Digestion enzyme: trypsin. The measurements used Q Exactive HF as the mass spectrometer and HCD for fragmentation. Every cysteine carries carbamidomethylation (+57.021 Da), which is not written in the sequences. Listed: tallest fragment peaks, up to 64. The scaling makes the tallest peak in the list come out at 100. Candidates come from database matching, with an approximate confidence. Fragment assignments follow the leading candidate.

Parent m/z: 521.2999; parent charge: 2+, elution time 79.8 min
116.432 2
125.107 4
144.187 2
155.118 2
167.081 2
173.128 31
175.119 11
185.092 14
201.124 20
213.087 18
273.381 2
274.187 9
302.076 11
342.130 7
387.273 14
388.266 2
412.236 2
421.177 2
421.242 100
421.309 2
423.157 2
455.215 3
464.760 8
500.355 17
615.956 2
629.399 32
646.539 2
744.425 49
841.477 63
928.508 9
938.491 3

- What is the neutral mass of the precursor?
  The value is 1040.585 Da, the product of (m/z − 1.00728) and 2.

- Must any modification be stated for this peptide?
  None to report.

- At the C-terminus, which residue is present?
  R = arginine.

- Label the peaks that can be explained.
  [(175.119, "y1"), (274.187, "y2"), (387.273, "y3"), (500.355, "y4"), (629.399, "y5"), (744.425, "y6"), (841.477, "y7"), (421.242, "y7²⁺"), (928.508, "y8"), (464.760, "y8²⁺"), (201.124, "b2"), (412.236, "y7-H2O²⁺"), (173.128, "a2"), (167.081, "internal SP-H2O"), (185.092, "internal SP"), (213.087, "internal PD"), (342.130, "internal PDE"), (455.215, "internal PDEL")]

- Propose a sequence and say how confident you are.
  LSPDELLVR
Conf.: 99%

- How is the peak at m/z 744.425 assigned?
  m/z 744.425 is y6: the last 6 residues (DELLVR), charge 1+.